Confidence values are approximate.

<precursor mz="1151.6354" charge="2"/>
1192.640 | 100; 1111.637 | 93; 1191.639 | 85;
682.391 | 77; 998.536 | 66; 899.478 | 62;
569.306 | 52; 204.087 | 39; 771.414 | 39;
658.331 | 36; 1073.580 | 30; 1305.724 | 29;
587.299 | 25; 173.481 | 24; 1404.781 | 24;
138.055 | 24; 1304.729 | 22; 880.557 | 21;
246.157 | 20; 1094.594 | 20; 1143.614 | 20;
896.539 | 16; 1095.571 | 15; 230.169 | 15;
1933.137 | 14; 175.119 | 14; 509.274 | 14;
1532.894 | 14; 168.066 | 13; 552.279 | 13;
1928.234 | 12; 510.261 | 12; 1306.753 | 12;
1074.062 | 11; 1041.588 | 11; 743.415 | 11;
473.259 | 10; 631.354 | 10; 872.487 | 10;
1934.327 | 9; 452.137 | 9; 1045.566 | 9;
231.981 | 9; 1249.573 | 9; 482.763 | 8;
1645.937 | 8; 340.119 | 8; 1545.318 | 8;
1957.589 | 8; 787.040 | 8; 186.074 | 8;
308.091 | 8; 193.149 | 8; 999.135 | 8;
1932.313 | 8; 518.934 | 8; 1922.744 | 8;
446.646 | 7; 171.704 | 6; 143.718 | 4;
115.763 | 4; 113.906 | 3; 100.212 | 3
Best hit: (tmt)-GGENALQVLPPLSDIPPEAR
Chance of being right: 99%
PTMs: a TMT 6/10/11-plex tag on the N-terminus
Elemental formula: C99[13C]4H169N26[15N]O32
Precursor mass error: +1.3 ppm
Intensity explained: 59%
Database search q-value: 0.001
Observed mass: 2301.256 Da
Order taken from the database: G1-E3, L12-D14, P16-E18
Matched peaks:
175.119 y1
246.157 y2
569.306 y5
682.391 y6
1094.594 y10
1191.639 y11
1304.729 y12
473.259 b3
587.299 b4
658.331 b5
771.414 b6
899.478 b7
998.536 b8
1111.637 b9
1305.724 b11
552.279 y5-NH3
230.169 whole tag
1192.640 y11 13C

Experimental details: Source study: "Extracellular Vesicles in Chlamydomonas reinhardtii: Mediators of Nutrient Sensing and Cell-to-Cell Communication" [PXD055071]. The sample under study is from Chlamydomonas reinhardtii. Experimental condition: material: extracellular vesicles from culture medium. The digestion used trypsin. Measured on Orbitrap Fusion (HCD).